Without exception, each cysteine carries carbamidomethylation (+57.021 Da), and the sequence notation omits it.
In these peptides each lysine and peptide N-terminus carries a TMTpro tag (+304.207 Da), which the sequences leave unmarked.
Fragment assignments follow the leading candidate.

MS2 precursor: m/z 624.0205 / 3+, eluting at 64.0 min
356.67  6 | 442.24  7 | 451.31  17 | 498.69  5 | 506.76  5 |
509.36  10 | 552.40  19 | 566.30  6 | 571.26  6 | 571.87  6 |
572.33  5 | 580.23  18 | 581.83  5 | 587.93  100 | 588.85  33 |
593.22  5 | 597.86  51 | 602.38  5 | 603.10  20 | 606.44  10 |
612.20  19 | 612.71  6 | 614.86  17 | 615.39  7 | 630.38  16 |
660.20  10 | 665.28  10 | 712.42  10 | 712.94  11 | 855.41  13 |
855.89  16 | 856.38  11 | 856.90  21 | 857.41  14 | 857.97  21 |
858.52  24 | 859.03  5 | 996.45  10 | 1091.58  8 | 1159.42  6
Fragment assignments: 630.38 = y6, 858.52 = y8, 442.24 = b5 2+, 506.76 = b6 2+, 712.94 = b10 2+, 855.41 = a5
Shortlist:
1. VAHRDELDAIISAR - probable, 90%
Elemental formula: C74[13C]7H137N23[15N]2O25
Calculated mass: 1869.0393 Da
Explained intensity: 13%
Bond coverage: 4 of 13
Protein match: L-carnitine dehydratase/bile acid-inducible protein F (KY5_1012, A0A291Q2P2)
Position in protein: 281-294
Organism: Streptomyces formicae
Measured neutral mass: 1869.040 Da

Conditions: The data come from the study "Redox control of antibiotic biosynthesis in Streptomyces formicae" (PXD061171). organism=Streptomyces formicae. Sample details: material: whole-cell biomass; medium: SFM agar; time: 5 days growth. The protease used was trypsin. MS2 spectra: CID, acquired on Orbitrap Eclipse. Fragments were measured at unit resolution, so match them within 0.5 m/z.